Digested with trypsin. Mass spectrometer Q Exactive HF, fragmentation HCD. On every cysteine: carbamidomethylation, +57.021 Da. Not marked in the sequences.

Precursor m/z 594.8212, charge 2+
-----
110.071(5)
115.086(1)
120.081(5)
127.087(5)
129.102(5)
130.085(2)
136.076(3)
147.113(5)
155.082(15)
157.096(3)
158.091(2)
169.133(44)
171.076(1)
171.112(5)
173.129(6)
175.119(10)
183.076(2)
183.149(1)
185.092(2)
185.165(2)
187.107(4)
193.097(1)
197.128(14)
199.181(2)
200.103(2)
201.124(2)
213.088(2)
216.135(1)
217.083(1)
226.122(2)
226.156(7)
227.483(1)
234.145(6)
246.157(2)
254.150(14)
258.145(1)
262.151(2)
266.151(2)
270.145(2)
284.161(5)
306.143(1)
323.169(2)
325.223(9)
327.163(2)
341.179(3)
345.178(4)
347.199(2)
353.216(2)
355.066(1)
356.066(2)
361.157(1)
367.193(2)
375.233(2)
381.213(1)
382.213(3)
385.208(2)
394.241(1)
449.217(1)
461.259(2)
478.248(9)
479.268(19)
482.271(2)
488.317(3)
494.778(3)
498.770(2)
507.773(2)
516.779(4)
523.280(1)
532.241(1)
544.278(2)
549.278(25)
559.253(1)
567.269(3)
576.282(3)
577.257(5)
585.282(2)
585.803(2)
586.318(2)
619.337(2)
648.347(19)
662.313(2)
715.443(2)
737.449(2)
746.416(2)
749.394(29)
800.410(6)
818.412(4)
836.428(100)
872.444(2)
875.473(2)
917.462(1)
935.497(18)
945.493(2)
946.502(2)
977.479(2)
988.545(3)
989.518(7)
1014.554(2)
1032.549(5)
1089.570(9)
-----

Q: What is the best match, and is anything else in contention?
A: VGPVSTVAMTAR (very high)

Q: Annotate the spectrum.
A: internal-GP-28 at 127.087, a2 at 129.102, internal-GP at 155.082, b2 at 157.096, y1-17 at 158.091, internal-PV-28 at 169.133, internal-VA at 171.112, internal-TV-28 at 173.129, y1 at 175.119, internal-VS at 187.107, internal-PV at 197.128, internal-TV at 201.124, a3 at 226.156, y2 at 246.157, b3 at 254.150, internal-PVS-18 at 266.151, internal-PVS at 284.161, a4 at 325.223, internal-GPVS at 341.179, y3 at 347.199, b4 at 353.216, internal-PVST at 385.208, y4 at 478.248, y10-18^2+ at 507.773, y10^2+ at 516.779, b6-18 at 523.280, y5 at 549.278, p-17^2+ at 586.318, y6 at 648.347, y7 at 749.394, y8-18 at 818.412, y8 at 836.428, y9 at 935.497, y10 at 1032.549, y11 at 1089.570

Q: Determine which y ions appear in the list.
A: y1, y2, y3, y4, y5, y6, y7, y8, y9, y10 and y11.

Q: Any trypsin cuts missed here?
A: No.